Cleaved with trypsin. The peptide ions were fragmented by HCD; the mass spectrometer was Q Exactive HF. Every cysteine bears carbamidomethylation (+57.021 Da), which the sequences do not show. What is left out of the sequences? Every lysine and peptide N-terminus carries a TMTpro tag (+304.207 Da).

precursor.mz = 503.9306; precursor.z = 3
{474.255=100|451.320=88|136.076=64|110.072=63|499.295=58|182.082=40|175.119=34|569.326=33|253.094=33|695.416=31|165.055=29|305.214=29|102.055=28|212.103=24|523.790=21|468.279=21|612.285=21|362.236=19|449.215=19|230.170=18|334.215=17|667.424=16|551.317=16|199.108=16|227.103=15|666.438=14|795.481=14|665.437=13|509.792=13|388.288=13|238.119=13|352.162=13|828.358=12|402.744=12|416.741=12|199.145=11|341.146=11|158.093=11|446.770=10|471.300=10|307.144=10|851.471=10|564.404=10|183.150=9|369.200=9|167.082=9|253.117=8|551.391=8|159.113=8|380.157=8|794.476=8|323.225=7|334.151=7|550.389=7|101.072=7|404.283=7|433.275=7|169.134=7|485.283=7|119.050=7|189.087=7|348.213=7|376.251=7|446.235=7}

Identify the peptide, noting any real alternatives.
GHPVHDVPNAY [0.99]

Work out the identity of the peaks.
110.07 (H immonium), 136.08 (Y immonium), 182.08 (y1), 253.12 (y2), 305.21 (intact tag), 348.21 (b4^2+), 352.16 (internal VHD), 362.24 (b1), 416.74 (b5^2+), 449.22 (internal PVHD), 471.30 (a2), 474.26 (b6^2+), 499.30 (b2), 523.79 (b7^2+), 667.42 (a4), 695.42 (b4)

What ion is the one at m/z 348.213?
The identity of the m/z 348.213 peak is b4^2+: the first 4 residues (GHPV), charge 2+.

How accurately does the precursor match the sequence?
By calculation the m/z is 503.9305, which means an error of +0.2 ppm.